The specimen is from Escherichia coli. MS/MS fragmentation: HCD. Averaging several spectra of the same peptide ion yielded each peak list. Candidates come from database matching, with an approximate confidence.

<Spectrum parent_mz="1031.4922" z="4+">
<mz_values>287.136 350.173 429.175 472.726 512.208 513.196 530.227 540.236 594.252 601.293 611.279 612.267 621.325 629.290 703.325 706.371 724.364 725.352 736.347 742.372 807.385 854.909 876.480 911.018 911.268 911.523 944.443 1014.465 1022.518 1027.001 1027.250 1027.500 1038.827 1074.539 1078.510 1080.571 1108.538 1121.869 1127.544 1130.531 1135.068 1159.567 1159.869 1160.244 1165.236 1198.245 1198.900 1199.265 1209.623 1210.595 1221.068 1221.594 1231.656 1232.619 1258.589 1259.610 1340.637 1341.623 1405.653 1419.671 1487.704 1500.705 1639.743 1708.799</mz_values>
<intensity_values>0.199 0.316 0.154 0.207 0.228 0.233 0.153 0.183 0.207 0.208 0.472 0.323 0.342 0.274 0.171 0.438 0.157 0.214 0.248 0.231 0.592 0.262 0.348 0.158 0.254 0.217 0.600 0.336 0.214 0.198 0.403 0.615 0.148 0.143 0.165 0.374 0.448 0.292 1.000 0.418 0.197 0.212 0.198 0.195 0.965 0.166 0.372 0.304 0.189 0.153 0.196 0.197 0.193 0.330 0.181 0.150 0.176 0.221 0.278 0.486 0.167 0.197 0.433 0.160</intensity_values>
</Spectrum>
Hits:
1) AN[Deamidated]GANTVIGPLN[Deamidated]WDEKGDLKGFDFGVFQWHADGSSTAAK [80%]
2) ANGAN[Deamidated]TVIGPLN[Deamidated]WDEKGDLKGFDFGVFQWHADGSSTAAK [10%]
Organism: Escherichia coli
Annotation (top candidate): 1027.500 [precursor-NH3 4+ iso1], 944.443 [y10], 807.385 [y9], 611.279 [b7-H2O], 1130.531 [y11], 1027.250 [precursor-NH3 4+], 621.325 [y7], 1014.465 [y19 2+], 612.267 [b7-NH3], 1405.653 [y13], 629.290 [b7], 854.909 [y16 2+], 736.347 [y8], 513.196 [b6-NH3], 742.372 [b8], 512.208 [b6-H2O], 725.352 [b8-NH3], 601.293 [a7], 472.726 [y10 2+], 287.136 [int. ANT], 1027.001 [precursor-H2O 4+], 1135.068 [y21 2+], 1221.068 [y23 2+], 1258.589 [y12], 1340.637 [y25-H2O 2+], 703.325 [y13 2+], 1487.704 [y14-NH3], 1078.510 [y20 2+], 1708.799 [y16], 724.364 [b8-H2O], 429.175 [b5], 530.227 [b6], 1259.610 [y12 iso1], 1038.827 [y28 3+]